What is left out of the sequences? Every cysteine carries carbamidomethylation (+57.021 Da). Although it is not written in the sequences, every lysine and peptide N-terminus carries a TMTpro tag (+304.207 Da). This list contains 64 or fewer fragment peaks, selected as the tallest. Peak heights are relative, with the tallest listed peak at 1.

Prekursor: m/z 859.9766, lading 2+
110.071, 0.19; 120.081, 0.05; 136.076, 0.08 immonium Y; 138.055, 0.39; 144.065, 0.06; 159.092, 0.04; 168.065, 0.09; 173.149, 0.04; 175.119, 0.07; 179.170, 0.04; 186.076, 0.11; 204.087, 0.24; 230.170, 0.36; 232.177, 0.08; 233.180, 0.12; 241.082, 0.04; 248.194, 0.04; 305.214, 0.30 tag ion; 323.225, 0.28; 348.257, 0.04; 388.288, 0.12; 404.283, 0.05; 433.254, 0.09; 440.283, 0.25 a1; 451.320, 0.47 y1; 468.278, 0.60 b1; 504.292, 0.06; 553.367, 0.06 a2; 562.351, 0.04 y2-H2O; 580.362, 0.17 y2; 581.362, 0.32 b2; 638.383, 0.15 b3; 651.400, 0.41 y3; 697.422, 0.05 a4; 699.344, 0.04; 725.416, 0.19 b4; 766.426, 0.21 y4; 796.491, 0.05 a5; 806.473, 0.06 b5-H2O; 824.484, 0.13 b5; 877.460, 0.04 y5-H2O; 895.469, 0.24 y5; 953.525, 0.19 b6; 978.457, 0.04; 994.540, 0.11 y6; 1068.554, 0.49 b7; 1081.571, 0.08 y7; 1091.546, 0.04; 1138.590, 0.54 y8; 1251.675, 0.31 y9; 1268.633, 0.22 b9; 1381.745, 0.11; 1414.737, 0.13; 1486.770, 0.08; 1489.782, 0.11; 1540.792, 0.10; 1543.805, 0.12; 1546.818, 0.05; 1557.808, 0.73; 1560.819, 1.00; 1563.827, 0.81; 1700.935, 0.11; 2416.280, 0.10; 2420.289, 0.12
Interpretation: YIGSVEDAEK, high, 99%
Elemental formula: C64[13C]14H125N13[15N]4O25 | Bonds covered: 9 of 9 | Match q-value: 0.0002 | Protein: Pre-mRNA-processing factor 17 (Cdc40, B2RYC1)

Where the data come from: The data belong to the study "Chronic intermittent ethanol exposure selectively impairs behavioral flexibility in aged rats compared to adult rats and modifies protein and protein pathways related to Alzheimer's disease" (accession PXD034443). Biological source: Rattus norvegicus. Experimental condition: material: hippocampus; time: young adult (8 weeks old at start); tmt mix: ethanol gavage and water gavage rats; fraction: 21. The protein sample was treated with trypsin for digestion. Measured on Q Exactive HF.